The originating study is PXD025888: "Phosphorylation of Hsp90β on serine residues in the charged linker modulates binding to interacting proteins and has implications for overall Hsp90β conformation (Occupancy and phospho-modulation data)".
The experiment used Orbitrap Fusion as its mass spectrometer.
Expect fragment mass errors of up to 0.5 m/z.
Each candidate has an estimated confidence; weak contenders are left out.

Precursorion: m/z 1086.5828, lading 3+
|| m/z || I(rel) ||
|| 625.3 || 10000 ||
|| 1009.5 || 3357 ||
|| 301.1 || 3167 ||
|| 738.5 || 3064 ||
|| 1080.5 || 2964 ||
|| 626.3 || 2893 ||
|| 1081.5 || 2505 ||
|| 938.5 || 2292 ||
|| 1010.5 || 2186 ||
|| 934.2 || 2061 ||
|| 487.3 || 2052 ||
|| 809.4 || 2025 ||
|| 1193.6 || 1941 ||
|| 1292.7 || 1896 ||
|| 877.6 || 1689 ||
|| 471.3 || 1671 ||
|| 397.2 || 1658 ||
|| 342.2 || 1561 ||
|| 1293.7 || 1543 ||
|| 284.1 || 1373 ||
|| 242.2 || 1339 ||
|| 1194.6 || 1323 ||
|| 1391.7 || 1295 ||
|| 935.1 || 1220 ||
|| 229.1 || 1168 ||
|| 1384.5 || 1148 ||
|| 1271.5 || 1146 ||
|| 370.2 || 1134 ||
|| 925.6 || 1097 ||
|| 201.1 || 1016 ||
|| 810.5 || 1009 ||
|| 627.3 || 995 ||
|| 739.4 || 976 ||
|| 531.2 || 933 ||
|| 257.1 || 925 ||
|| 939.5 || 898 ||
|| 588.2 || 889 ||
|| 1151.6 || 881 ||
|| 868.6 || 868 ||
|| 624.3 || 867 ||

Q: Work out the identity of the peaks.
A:
* 284.1 = y2 +EK(+8.01)
* 397.2 = y3 +L
* 625.3 = y5 +PM
* 738.5 = y6 +L
* 809.4 = y7 +A
* 938.5 = y8 +E
* 1009.5 = y9 +A
* 1080.5 = y10 +A
* 1193.6 = y11 +L
* 1292.7 = y12 +V
* 1391.7 = y13 +V
* 301.1 = b3 +NSV
* 487.3 = b4 +W
* 588.2 = b5 +T
* 1271.5 = b12
* 1384.5 = b13 +I
* 877.6 = b16^2 +LQQ
* 934.2 = b17^2 +L
* 868.6 = b16-18^2
* 1151.6 = b22-18^2
* 626.3 = y5+i
* 739.4 = y6+i
* 810.5 = y7+i
* 939.5 = y8+i
* 1010.5 = y9+i
* 1081.5 = y10+i
* 1194.6 = y11+i
* 1293.7 = y12+i

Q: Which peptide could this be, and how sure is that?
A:
* NSVWTQDGPSAQILQQLVVLAAEALPMLEK(+8.01) | 0.99

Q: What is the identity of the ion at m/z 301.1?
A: The peak at m/z 301.1 belongs to b3, i.e. the first 3 residues (NSV), charge 1+.

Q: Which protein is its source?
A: Nucleolar protein 6 (NOL6, Q9H6R4), residues 957 to 986.